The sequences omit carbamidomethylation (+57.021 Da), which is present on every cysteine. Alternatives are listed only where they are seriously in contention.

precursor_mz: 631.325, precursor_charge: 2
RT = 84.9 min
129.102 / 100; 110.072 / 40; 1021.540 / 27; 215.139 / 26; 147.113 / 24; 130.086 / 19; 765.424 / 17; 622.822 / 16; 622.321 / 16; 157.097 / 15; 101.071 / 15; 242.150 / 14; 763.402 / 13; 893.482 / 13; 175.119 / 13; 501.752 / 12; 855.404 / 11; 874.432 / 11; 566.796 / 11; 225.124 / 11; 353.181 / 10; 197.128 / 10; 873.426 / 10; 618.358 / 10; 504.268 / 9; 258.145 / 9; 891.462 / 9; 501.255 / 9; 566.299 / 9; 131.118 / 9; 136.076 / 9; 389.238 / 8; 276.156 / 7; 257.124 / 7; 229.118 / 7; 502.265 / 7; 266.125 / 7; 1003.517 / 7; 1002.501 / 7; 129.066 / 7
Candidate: ELQQMKDIEK - 99%
Calculated monoisotopic mass: 1260.6384 Da | Cleavages seen: 6 of 9 | Source protein: NBAS subunit of NRZ tethering complex (NBAS, A2RRP1) | Location: 905-914 | Species: Homo sapiens
Assignments: 147.113 is y1, 276.156 is y2, 389.238 is y3, 504.268 is y4, 763.402 is y6, 891.462 is y7, 129.102 is y1-H2O, 130.086 is y1-NH3, 258.145 is y2-H2O, 874.432 is y7-NH3, 1002.501 is y8-NH3, 501.255 is y8-H2O^2, 501.752 is y8-NH3^2, 225.124 is b2-H2O, 353.181 is b3-H2O, 855.404 is b7-H2O, 215.139 is a2, 622.321 is prec-H2O^2, 622.822 is prec-NH3^2, 229.118 is internal-DI, 242.150 is internal-LQ, 257.124 is internal-QQ, 101.071 is imm. Q

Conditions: Sample source (organism): Homo sapiens. Sample details: material: cell line; strain: PEO1. enzyme=trypsin. Frag. method: HCD.